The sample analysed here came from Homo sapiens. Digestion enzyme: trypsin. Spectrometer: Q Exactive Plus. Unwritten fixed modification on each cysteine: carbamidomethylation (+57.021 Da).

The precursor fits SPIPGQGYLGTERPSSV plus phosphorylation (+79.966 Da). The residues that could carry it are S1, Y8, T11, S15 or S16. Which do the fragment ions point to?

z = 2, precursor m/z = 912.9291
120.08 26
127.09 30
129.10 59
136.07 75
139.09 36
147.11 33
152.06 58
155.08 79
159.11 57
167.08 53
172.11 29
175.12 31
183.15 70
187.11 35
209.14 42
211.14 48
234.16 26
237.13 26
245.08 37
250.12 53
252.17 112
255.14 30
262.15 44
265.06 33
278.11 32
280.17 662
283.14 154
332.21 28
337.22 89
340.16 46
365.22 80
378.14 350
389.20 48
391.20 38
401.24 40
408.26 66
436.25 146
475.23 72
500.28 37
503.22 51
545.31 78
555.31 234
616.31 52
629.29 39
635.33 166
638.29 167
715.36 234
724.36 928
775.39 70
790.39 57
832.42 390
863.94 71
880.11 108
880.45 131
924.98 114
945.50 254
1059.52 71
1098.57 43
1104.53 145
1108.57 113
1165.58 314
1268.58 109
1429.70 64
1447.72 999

Evidence: b3 at 378.14, y14++ at 724.36 and y14 at 1447.72. Fits S1. Does not fit Y8. S1 fits y14++ at 724.36, y8 at 832.42 and y14 at 1447.72; the alternative, T11, fails to. The observation of y14++ at 724.36, y8 at 832.42 and y14 at 1447.72 is consistent with S1 and inconsistent with S15. So it is S1: S(ph)PIPGQGYLGTERPSSV.

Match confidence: secure, 99%
Ions assigned:
internal-PG-CO 127.09
internal-PG 155.08
b2-H3PO4 167.08
internal-PI-CO 183.15
y2-H2O 187.11
internal-PI 211.14
b2 265.06
b3-H3PO4 280.17
internal-PGQ 283.14
internal-PGQG 340.16
internal-PIPG 365.22
b3 378.14
y4 389.20
internal-GYLG 391.20
internal-PGQGY 503.22
y5 545.31
internal-PGQGYL 616.31
y14-H2O++ 715.36
y14++ 724.36
y7 775.39
y8 832.42
prec-H3PO4++ 863.94
y9 945.50
y10 1108.57
y11 1165.58
y14-H2O 1429.70
y14 1447.72